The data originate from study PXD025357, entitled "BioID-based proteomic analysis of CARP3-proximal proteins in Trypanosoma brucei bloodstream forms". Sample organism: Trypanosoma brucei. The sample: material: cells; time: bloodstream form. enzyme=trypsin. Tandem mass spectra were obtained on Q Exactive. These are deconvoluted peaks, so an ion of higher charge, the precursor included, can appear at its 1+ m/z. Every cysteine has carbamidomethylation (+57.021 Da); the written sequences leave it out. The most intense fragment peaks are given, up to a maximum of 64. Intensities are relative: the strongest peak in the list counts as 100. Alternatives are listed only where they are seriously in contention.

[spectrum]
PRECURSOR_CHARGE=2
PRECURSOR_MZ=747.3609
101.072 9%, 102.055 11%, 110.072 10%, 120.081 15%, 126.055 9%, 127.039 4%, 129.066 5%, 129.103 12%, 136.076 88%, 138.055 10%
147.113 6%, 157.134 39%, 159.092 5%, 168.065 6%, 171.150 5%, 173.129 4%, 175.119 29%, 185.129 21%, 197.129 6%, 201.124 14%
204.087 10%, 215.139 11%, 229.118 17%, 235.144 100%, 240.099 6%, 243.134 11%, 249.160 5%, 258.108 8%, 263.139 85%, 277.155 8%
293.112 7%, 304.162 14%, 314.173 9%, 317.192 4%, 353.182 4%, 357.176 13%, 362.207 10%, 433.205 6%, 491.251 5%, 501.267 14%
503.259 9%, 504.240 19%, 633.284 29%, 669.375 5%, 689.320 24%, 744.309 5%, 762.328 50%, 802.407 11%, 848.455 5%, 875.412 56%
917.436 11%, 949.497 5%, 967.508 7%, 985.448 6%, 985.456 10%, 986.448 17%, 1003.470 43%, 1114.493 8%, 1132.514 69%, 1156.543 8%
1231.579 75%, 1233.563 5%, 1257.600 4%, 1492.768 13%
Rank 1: YVVEQLEEAEER
Reliability: 99%
Formula: C64H100N16O25 | Calculated monoisotopic mass: 1492.7046 Da | Precursor error: +1.8 ppm | Matched intensity: 71% | Protein: ATP-dependent DEAD/H RNA helicase, putative (Tb03.48O8.220, Q582X2) | Protein positions: 1484-1495 | Protein's organism: Trypanosoma brucei | Stretches of unproven order: Y1-V2
Ions assigned: [(101.072, "immonium Q"), (102.055, "immonium E"), (136.076, "immonium Y"), (175.119, "y(1)"), (201.124, "VE-CO internal"), (215.139, "LE-CO internal"), (229.118, "VE internal"), (235.144, "a(2)"), (240.099, "EQ-H2O internal"), (243.134, "LE internal"), (258.108, "EQ internal"), (263.139, "b(2)"), (304.162, "y(2)"), (357.176, "VEQ internal"), (362.207, "b(3)"), (433.205, "y(3)"), (491.251, "b(4)"), (504.240, "y(4)"), (633.284, "y(5)"), (762.328, "y(6)"), (875.412, "y(7)"), (985.456, "y(8)-H2O"), (986.448, "y(8)-NH3"), (1003.470, "y(8)"), (1114.493, "y(9)-H2O"), (1132.514, "y(9)"), (1231.579, "y(10)")]